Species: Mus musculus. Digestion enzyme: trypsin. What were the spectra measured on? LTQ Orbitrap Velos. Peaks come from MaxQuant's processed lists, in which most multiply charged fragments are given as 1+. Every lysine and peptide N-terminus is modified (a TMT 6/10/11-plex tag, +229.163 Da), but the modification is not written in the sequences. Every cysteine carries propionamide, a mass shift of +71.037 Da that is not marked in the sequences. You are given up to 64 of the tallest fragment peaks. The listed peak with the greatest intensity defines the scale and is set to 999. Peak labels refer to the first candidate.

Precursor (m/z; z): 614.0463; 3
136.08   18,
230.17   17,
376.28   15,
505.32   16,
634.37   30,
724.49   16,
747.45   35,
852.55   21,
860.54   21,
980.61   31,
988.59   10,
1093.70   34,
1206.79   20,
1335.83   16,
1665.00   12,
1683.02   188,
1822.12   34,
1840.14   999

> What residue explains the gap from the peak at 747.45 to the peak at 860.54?
The gap equals 113.09 and corresponds to leucine or isoleucine (L/I), which has a residue mass of 113.08.

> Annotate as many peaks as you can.
whole tag 230.17, y1 376.28, y2 505.32, y3 634.37, b2 724.49, y4 747.45, b3 852.55, y5 860.54, b4 980.61, y6 988.59, b5 1093.70, b6 1206.79, b7 1335.83, p 1840.14

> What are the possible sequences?
1) KHQQLLEEK (confident)

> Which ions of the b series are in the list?
b2, b3, b4, b5, b6 and b7.

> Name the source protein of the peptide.
Myosin-10 (Myh10, Q61879), residues 881 to 889.